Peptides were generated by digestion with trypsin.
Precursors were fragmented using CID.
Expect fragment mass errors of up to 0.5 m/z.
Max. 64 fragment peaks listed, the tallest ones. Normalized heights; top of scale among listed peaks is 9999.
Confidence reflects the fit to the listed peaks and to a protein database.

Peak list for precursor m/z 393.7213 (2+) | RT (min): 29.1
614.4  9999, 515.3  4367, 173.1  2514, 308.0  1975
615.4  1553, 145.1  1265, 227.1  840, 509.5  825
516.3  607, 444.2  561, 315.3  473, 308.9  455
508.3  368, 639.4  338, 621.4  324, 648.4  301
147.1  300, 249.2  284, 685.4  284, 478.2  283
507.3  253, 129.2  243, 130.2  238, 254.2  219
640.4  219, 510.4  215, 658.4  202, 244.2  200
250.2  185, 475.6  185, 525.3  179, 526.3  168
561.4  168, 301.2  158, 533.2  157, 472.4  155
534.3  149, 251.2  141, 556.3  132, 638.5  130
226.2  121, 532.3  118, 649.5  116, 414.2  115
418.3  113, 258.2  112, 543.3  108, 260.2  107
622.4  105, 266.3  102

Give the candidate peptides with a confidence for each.
* TAVAEAPK (prob. 99%)

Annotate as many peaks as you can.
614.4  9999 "y6", 515.3  4367 "y5", 173.1  2514 "b2", 308.0  1975 "y6++"
615.4  1553 "y6 isotope", 145.1  1265 "a2", 227.1  840 "y2-NH3", 509.5  825 "?"
516.3  607 "y5 isotope", 444.2  561 "?", 315.3  473 "y3", 308.9  455 "?"
508.3  368 "?", 639.4  338 "?", 621.4  324 "?", 648.4  301 "?"
147.1  300 "y1", 249.2  284 "?", 685.4  284 "y7", 478.2  283 "?"
507.3  253 "?", 129.2  243 "y1-H2O", 130.2  238 "?", 254.2  219 "b3-H2O"
640.4  219 "?", 510.4  215 "?", 658.4  202 "?", 244.2  200 "?"
250.2  185 "?", 475.6  185 "?", 525.3  179 "?", 526.3  168 "?"
561.4  168 "?", 301.2  158 "?", 533.2  157 "?", 472.4  155 "?"
534.3  149 "?", 251.2  141 "?", 556.3  132 "?", 638.5  130 "?"
226.2  121 "?", 532.3  118 "?", 649.5  116 "?", 414.2  115 "?"
418.3  113 "?", 258.2  112 "?", 543.3  108 "?", 260.2  107 "?"
622.4  105 "?", 266.3  102 "?"